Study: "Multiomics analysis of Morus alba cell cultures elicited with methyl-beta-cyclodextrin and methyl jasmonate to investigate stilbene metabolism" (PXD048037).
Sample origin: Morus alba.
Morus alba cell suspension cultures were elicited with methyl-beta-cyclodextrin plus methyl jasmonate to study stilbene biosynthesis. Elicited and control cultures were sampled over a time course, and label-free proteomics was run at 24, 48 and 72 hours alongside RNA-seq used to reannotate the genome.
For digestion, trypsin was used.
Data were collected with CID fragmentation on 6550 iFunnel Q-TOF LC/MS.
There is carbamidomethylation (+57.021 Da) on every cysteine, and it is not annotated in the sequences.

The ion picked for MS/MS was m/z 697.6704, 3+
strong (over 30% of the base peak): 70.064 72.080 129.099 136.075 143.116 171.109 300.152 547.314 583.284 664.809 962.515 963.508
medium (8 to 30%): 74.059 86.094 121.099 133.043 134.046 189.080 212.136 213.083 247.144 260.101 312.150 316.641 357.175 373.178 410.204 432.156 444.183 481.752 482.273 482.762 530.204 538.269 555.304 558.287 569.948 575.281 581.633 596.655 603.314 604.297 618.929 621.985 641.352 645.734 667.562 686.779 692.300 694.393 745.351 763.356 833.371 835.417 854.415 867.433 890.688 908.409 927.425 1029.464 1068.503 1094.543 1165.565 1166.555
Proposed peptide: TSCVTTLYPDVCFTALSR, 90%
Mods: only the fixed ones
Calculated monoisotopic mass: 2089.9813 Da
Cleavages seen: 6 of 17
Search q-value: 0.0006
Protein: 21 kDa protein (L484_011998, W9RGV6)
Neutral mass: 2089.989 Da
Identified fragments:
m/z 547.314: y5+
m/z 694.393: y6+ +F
m/z 854.415: y7+ +C
m/z 1068.503: y9+ +DV
m/z 1165.565: y10+ +P
m/z 583.284: y10++
m/z 664.809: y11++ +Y
m/z 763.356: b7+
m/z 745.351: b7-H2O+
m/z 908.409: b8-H2O+
m/z 74.059: a1+
m/z 312.150: internal PDV
m/z 70.064: imm. P
m/z 72.080: imm. V
m/z 86.094: imm. L/I
m/z 133.043: imm. C(cam)
m/z 136.075: imm. Y